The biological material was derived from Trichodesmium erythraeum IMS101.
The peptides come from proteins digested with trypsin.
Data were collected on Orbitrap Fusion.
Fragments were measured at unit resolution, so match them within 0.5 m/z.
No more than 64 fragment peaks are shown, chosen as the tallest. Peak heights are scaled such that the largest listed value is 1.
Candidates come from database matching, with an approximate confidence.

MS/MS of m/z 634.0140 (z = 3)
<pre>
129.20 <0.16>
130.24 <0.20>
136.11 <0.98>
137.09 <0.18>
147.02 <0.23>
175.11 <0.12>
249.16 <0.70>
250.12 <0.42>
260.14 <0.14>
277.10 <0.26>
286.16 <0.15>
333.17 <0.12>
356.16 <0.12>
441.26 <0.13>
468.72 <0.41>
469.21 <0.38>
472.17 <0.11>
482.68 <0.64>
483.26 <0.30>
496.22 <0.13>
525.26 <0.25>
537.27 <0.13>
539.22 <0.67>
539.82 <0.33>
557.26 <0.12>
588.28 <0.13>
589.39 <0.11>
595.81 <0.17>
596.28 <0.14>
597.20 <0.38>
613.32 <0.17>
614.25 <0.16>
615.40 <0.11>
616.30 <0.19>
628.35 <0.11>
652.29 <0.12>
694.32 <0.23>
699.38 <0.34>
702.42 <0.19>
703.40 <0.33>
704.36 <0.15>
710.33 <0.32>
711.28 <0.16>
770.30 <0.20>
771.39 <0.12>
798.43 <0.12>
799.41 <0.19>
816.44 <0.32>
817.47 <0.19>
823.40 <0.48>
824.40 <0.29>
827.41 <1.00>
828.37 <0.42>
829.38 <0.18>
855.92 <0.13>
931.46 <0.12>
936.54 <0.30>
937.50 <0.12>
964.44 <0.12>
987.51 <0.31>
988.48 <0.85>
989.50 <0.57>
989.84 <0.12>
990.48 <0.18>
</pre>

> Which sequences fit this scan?
RAQLTEAGHLLLTYGEK
Assignment confidence: 99%

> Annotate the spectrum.
ion	m/z
imm. Y	136.11
y1	147.02
y3	333.17
b3	356.16
a4	441.26
y8^2	468.72
b9^2	482.68
y4	496.22
y9^2	537.27
b10^2	539.22
b11^2	595.81
y5	597.20
b12^2	652.29
b6	699.38
b13^2	703.40
y6	710.33
y6 13C	711.28
b7	770.30
b7 13C	771.39
y7	823.40
y7 13C	824.40
b8	827.41
b8 13C	828.37
y8	936.54
y8 13C	937.50
b9	964.44

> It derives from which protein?
Transcriptional regulator, LysR family (Tery_2009, Q113R7), residues 59 to 75.